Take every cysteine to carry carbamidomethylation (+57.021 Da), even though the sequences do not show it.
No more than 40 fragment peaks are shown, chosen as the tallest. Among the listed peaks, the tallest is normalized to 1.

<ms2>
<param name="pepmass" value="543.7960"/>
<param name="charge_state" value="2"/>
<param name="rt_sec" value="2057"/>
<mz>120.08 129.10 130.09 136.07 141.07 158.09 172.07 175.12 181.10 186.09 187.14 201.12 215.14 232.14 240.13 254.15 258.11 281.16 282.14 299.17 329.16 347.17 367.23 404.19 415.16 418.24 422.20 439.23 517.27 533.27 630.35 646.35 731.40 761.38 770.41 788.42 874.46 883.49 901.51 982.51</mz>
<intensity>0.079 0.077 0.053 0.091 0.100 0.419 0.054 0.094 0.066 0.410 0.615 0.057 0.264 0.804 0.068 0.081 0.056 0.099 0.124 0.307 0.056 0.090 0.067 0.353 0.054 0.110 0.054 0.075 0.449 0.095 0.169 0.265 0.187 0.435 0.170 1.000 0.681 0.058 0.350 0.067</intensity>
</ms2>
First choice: NALGTILGN(deam)GR (secure)
Formula: C45H79N15O16
Precursor error: -5.0 ppm
Matched intensity: 70%
Bonds covered: 9 of 10
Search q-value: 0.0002
Protein match: alpha-L-rhamnosidase (Fjoh_4080, A5FCI1)
Protein's organism: Flavobacterium johnsoniae
Peaks accounted for:
158.09 → a2
175.12 → y1
186.09 → b2
187.14 → TI-CO internal
215.14 → TI internal
232.14 → y2
281.16 → b3-H2O
282.14 → b3-NH3
299.17 → b3
329.16 → y3-H2O
347.17 → y3
404.19 → y4
439.23 → b5-H2O
517.27 → y5
630.35 → y6
731.40 → y7
770.41 → y8-H2O
788.42 → y8
883.49 → y9-H2O
901.51 → y9

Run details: Taxonomy: Flavobacterium johnsoniae UW101. Sample conditions: strain: UW101; material: soluble fraction; extract: SDS-PAGE gel bands, trypsin digest. Proteins were subjected to digestion with trypsin. Measured on Orbitrap Fusion Lumos.